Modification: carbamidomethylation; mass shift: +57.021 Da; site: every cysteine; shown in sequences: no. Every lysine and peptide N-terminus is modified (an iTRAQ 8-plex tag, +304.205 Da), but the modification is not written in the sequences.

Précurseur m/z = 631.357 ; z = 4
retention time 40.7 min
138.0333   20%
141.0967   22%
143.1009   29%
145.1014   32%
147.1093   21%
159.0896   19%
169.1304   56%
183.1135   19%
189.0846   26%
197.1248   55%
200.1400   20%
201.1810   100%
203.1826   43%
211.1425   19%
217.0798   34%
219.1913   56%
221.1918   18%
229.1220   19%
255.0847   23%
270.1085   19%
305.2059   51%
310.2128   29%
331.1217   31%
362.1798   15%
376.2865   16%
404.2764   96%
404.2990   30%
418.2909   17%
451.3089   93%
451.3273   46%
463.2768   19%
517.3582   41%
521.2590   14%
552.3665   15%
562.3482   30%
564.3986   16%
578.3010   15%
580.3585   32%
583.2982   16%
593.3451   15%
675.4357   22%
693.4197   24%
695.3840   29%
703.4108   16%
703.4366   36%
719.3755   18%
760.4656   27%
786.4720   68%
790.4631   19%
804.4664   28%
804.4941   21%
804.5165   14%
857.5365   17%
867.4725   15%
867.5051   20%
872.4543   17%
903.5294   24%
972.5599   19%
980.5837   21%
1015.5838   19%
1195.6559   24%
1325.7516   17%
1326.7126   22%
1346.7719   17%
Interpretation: VLDATVSENLPVLATDEK - almost certain, 99%
Cleavages seen: 10 of 17; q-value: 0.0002; Order not shown by the fragments: D3-A4, S7-L10, P11-L13, A14-T15
Matched peaks:
mz,ion
310.2128,int(LPV)
331.1217,int(SEN)
376.2865,a_1+
404.2764,b_1+
451.3089,y_1+
517.3582,b_2+
562.3482,y_2-H2O+
580.3585,y_2+
695.3840,y_3+
703.4366,b_4+
786.4720,b_5-H2O+
804.4664,b_5+
867.4725,y_5+
903.5294,b_6+
972.5599,b_7-H2O+
1346.7719,b_10+

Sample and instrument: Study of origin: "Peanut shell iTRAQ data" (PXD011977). Species: Arachis hypogaea. Digestion protease: trypsin. Source instrument: TripleTOF 5600.